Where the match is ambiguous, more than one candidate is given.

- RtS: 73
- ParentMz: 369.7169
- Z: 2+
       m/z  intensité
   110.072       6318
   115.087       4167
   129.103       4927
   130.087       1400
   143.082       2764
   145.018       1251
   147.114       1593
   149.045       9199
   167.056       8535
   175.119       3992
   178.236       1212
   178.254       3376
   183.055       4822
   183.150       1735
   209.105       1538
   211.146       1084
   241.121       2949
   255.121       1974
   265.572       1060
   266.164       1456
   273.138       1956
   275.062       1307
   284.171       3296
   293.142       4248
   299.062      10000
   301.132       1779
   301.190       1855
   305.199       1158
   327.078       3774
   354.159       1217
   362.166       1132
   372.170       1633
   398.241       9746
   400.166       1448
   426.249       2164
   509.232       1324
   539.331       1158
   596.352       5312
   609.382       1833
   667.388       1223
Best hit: AAGLAAHK (almost certain, 99%)
Modified residues: none | Chemical formula: C32H55N11O9 | Monoisotopic mass: 737.4184 Da | Error: +1.1 ppm | Bond coverage: 6 of 7 | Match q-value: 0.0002 | Order not shown by the fragments: none
Identified fragments:
- 147.114: y1+
- 284.171: y2+
- 426.249: y4+
- 539.331: y5+
- 596.352: y6+
- 667.388: y7+
- 143.082: b2+
- 129.103: y1-H2O+
- 130.087: y1-NH3+
- 266.164: y2-H2O+
- 115.087: a2+
- 110.072: immonium H

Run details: This sample is of Moorella thermoacetica ATCC 39073 origin. Sample conditions: strain: ATCC 39073. The protease used was trypsin. Fragmentation was carried out by HCD, with Orbitrap Fusion Lumos as the instrument.